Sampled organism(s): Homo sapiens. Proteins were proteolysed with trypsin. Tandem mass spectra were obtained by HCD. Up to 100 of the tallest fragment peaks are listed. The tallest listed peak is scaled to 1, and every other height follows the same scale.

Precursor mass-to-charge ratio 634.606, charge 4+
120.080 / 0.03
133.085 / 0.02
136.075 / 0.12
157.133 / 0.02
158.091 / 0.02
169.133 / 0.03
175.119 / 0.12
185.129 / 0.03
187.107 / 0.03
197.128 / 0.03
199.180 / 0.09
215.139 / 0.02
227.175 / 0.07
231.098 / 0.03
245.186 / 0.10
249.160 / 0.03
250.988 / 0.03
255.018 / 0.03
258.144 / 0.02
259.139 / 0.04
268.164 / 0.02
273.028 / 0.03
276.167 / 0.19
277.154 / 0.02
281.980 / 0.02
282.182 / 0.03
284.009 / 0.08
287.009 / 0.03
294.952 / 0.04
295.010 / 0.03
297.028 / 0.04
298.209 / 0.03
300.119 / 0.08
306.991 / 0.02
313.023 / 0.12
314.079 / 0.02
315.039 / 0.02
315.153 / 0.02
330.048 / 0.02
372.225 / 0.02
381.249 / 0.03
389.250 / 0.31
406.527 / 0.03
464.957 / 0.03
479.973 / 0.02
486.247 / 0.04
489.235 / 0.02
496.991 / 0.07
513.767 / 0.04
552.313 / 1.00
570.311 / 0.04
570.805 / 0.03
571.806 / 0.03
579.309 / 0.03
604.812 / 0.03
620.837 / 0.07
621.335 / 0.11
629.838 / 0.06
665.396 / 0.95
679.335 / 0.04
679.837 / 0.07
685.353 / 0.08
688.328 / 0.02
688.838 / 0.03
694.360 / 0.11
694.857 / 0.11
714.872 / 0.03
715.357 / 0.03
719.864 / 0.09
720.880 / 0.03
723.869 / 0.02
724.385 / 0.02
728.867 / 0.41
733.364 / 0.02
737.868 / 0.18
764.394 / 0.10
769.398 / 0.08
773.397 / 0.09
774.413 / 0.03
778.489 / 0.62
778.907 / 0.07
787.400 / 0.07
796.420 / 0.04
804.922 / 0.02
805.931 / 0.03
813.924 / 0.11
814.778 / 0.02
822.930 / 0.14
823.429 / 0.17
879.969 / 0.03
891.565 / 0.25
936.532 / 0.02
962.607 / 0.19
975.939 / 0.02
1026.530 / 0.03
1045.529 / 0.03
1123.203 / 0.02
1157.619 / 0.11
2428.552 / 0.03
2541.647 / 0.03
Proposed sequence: VPALKDGDFTLTESVAILLYLTR, 99%
Theoretical neutral mass: 2534.3996 Da | Bond coverage: 16 of 22 | Protein's organism: Homo sapiens
Peaks accounted for:
120.080 → immonium F
136.075 → immonium Y
157.133 → internal AL-CO
158.091 → y1-NH3
169.133 → a2
175.119 → y1
185.129 → internal AL
187.107 → internal SV
197.128 → b2
199.180 → internal IL-CO
215.139 → internal TL
227.175 → internal IL
231.098 → internal TE
249.160 → internal LY-CO
258.144 → internal SVA
259.139 → y2-NH3
268.164 → b3
276.167 → y2
277.154 → internal LY
282.182 → internal PAL
372.225 → y3-NH3
381.249 → b4
389.250 → y3
513.767 → b10-H2O²⁺
552.313 → y4
570.311 → b11-H2O²⁺
570.805 → b11-NH3²⁺
579.309 → b11²⁺
620.837 → b12-H2O²⁺
621.335 → b12-H2O²⁺+i
629.838 → b12²⁺
665.396 → y5
685.353 → b13-H2O²⁺
694.360 → b13²⁺
694.857 → b13²⁺+i
728.867 → b14-H2O²⁺
737.868 → b14²⁺
778.489 → y6
778.907 → b15-NH3²⁺
787.400 → b15²⁺
796.420 → b8
813.924 → b16-H2O²⁺
822.930 → b16²⁺
823.429 → b16²⁺+i
891.565 → y7
962.607 → y8
1026.530 → b10-H2O
1157.619 → b11